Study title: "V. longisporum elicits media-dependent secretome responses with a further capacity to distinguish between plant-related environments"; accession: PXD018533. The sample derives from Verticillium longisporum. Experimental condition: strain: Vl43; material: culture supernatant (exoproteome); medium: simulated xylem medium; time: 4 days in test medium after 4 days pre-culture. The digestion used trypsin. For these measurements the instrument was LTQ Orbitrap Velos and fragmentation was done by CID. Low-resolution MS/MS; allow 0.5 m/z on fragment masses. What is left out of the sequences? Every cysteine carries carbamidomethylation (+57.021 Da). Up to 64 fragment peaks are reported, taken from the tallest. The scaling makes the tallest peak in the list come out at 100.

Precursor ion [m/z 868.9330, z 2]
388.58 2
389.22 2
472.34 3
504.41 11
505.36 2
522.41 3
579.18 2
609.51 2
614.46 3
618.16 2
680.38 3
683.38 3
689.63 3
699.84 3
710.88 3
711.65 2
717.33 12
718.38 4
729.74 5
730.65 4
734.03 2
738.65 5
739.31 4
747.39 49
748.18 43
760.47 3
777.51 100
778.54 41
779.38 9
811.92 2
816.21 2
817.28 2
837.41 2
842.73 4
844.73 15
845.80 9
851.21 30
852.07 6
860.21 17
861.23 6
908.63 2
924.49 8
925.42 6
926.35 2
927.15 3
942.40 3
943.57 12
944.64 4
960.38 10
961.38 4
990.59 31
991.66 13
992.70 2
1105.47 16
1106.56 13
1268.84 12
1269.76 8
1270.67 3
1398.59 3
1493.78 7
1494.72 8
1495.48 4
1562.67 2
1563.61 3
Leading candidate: (fo)-SKPQYDNVPASSFLR
Chance of being right: 90%
Modifications: formylation on the N-terminus
Monoisotopic mass: 1735.8529 Da
Mass error: -0.9 ppm
Explained intensity: 63%
Neutral mass: 1735.851 Da
Peaks accounted for: 389.22 (y7(2+)), 504.41 (y4-H2O), 522.41 (y4), 609.51 (y5), 614.46 (b5-H2O), 680.38 (y6), 747.39 (b6), 760.47 (y7-NH3), 777.51 (y7), 778.54 (y7 13C), 860.21 (prec-H2O(2+)), 942.40 (b8-H2O), 943.57 (b8-NH3), 944.64 (b8-NH3 13C), 960.38 (b8), 961.38 (b8 13C), 990.59 (y9), 991.66 (y9 13C), 1105.47 (y10), 1106.56 (y10 13C), 1268.84 (y11), 1269.76 (y11 13C), 1493.78 (y13), 1494.72 (y13 13C), 1562.67 (b14)